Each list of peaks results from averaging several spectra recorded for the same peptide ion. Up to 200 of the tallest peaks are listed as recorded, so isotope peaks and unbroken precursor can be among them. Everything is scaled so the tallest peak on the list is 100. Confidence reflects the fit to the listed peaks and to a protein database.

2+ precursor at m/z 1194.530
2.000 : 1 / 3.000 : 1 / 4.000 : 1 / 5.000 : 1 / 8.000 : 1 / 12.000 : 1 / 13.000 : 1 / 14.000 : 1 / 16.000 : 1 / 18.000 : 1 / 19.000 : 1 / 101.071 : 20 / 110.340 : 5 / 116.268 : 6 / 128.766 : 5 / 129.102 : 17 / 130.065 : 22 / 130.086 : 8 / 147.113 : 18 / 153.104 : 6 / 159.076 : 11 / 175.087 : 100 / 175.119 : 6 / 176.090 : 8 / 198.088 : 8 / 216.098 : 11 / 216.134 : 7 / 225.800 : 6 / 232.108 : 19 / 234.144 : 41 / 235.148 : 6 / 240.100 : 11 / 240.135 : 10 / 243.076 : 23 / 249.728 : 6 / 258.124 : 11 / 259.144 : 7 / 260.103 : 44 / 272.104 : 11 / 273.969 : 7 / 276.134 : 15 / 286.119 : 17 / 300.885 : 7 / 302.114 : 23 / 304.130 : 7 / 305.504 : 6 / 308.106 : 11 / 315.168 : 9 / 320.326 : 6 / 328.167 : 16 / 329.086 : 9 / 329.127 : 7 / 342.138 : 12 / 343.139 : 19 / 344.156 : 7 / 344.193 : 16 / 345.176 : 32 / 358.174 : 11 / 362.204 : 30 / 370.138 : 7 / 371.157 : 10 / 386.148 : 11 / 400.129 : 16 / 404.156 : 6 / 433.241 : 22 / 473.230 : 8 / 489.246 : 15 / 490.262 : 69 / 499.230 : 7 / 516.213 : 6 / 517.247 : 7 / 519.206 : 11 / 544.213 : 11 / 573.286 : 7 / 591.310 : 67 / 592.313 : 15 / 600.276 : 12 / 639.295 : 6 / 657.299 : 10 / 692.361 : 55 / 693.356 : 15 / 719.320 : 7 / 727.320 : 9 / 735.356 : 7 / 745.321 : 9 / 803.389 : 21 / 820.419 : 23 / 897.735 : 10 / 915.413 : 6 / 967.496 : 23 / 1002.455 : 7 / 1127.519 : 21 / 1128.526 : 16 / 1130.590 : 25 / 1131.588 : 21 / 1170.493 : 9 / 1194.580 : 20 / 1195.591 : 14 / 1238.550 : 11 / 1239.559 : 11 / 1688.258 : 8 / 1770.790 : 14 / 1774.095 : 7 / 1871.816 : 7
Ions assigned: y1 = 147.113, y2 = 234.144, y3 = 362.204, y4 = 433.241, y5 = 490.262, y6 = 591.310, y7 = 692.361, y8 = 820.419, y9 = 967.496, y10 = 1127.519, y17 = 1770.790, y18 = 1871.816, b4 = 315.168, b5 = 517.247, y1-H2O = 129.102, y1-NH3 = 130.086, y2-H2O = 216.134, y3-H2O = 344.193, y3-NH3 = 345.176, y5-NH3 = 473.230, y8-NH3 = 803.389, y11-NH3 = 1238.550, b3-H2O = 240.135, b5-H2O = 499.230, b6-H2O = 600.276, b7-H2O = 657.299, a5 = 489.246, int TG = 159.076, int QS-H2O = 198.088, int QS = 216.098, int GW[Oxidation]-CO = 232.108, int GW[Oxidation] = 260.103, int FQ = 276.134, int W[Oxidation]T-H2O = 286.119, int W[Oxidation]T = 304.130, int C[Carbamidomethyl]F = 308.106, int GAQS = 344.156, int TGAQ = 358.174, immonium Q = 101.071, y2 M+1 = 235.148, y6 M+1 = 592.313, y7 M+1 = 693.356, y10 M+1 = 1128.526, y11-NH3 M+1 = 1239.559
Possible peptides:
1. SGIGW[Oxidation]TGSGGEQQC[Carbamidomethyl]FQTTGAQSK - 0.99
Molecular formula: C98H150N30O38S
Monoisotopic mass: 2387.0448 Da
Explained intensity: 58%
Bond coverage: 13 of 22
From protein: Maltoporin (lamB, P02943)
Protein's organism: Escherichia coli

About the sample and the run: This sample is of Escherichia coli origin. These are HCD spectra.